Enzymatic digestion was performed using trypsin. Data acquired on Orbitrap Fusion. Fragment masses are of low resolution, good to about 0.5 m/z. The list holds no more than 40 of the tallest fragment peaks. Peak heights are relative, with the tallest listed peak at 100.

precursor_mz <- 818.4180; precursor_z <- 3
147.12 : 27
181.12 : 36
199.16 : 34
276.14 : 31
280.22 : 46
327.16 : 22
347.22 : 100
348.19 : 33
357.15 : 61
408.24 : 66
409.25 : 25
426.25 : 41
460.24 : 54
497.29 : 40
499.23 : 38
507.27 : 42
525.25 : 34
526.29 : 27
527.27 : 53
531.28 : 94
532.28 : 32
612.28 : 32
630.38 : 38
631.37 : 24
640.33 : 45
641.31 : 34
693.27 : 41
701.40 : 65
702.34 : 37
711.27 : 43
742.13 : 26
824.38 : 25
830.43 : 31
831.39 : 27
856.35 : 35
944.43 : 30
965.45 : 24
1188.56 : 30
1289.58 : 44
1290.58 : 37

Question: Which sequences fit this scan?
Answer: AGVPTVPGSDGLLTDENEAVAIAEK
Probability correct: 99%

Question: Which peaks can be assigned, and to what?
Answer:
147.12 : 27 y1
181.12 : 36 none
199.16 : 34 none
276.14 : 31 y2
280.22 : 46 none
327.16 : 22 none
347.22 : 100 y3
348.19 : 33 none
357.15 : 61 none
408.24 : 66 b5-18
409.25 : 25 b5-18+i
426.25 : 41 b5
460.24 : 54 y4
497.29 : 40 none
499.23 : 38 none
507.27 : 42 b6-18
525.25 : 34 b6
526.29 : 27 none
527.27 : 53 none
531.28 : 94 y5
532.28 : 32 y5+i
612.28 : 32 none
630.38 : 38 y6
631.37 : 24 none
640.33 : 45 none
641.31 : 34 none
693.27 : 41 none
701.40 : 65 y7
702.34 : 37 y7+i
711.27 : 43 none
742.13 : 26 none
824.38 : 25 none
830.43 : 31 y8
831.39 : 27 none
856.35 : 35 none
944.43 : 30 y9
965.45 : 24 y19(2+)
1188.56 : 30 y11
1289.58 : 44 y12
1290.58 : 37 y12+i

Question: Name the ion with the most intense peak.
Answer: m/z 347.22 is labelled y3, which refers to the last 3 residues (AEK), charge 1+.

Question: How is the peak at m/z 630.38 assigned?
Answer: The ion at m/z 630.38 is y6, corresponding to the last 6 residues (VAIAEK), charge 1+.

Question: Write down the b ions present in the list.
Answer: b5 and b6.